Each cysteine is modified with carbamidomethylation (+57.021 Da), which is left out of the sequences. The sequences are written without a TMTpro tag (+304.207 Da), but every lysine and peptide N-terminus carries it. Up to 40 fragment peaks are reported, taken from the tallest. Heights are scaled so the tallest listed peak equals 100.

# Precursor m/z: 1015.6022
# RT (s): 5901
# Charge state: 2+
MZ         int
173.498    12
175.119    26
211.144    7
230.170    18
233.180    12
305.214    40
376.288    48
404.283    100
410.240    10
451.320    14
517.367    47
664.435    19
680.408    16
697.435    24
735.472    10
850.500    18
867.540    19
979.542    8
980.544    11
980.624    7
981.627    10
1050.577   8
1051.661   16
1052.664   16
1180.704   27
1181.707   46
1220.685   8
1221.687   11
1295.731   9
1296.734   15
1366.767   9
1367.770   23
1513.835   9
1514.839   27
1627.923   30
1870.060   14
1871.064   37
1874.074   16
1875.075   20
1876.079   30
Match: VLFADEALGLPLAQLR
Posterior probability: 0.99
Could also be: none close
PTMs: only the fixed ones; Formula: C88[13C]7H157N21[15N]2O25; Theoretical neutral mass: 2029.1897 Da; Intensity explained: 61%; Cleavages seen: 11 of 15; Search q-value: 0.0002; Protein match: Protein phosphatase 1, regulatory subunit 3F (Ppp1r3f, A0A8I6AHW4); Residues: 37-52; Organism: Rattus norvegicus; Order taken from the database: P11-L15
Fragment matches: 175.119 is y1, 697.435 is y6, 867.540 is y8, 980.624 is y9, 1051.661 is y10, 1180.704 is y11, 1295.731 is y12, 1366.767 is y13, 1513.835 is y14, 404.283 is b1, 517.367 is b2, 664.435 is b3, 735.472 is b4, 850.500 is b5, 979.542 is b6, 1050.577 is b7, 1220.685 is b9, 680.408 is y6-17, 376.288 is a1, 211.144 is int(LP), 410.240 is int(PLAQ), 305.214 is intact tag, 1052.664 is y10+i, 1221.687 is b9+i

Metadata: Species sampled: Rattus norvegicus. Sample conditions: material: whole brain. Proteins were subjected to digestion with trypsin. Measured on Orbitrap Fusion (HCD).